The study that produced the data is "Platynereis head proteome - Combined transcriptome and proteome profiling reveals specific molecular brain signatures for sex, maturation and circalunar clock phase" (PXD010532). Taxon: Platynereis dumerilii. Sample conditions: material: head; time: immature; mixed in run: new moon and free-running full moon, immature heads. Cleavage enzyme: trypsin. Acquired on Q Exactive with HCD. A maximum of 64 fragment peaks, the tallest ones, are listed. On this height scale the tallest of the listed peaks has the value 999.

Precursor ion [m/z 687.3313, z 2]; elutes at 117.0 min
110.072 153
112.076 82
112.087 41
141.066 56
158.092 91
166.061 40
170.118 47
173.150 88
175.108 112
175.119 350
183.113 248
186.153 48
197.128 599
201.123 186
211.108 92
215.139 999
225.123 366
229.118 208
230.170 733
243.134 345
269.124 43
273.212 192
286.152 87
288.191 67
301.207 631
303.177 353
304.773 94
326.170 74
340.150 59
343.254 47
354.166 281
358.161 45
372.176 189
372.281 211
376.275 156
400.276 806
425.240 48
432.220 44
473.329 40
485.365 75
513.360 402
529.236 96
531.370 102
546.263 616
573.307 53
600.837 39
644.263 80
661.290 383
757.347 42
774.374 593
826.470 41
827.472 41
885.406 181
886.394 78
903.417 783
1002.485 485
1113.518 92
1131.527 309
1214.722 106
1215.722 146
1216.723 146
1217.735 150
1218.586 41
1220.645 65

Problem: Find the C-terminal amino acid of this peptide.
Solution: R (arginine).

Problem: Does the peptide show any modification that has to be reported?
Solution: Nope.

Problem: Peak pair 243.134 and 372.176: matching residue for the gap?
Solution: For a gap of 129.042, the match is glutamate (E), with residue mass 129.043.

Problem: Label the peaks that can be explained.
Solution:
112.087,R-NH3 immonium
158.092,y1-NH3
175.119,y1
201.123,internal EV-CO
211.108,internal EV-H2O
215.139,a2
225.123,b2-H2O
229.118,internal EV
243.134,b2
286.152,y2-NH3
303.177,y2
340.150,internal EVE-H2O
354.166,b3-H2O
358.161,internal EVE
372.176,b3
432.220,y3
529.236,y4-NH3
546.263,y4
644.263,y5-NH3
661.290,y5
757.347,y6-NH3
774.374,y6
885.406,y7-H2O
886.394,y7-NH3
903.417,y7
1002.485,y8
1113.518,y9-H2O
1131.527,y9

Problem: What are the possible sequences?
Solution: ELEVELDNEQR
Assignment confidence: 0.99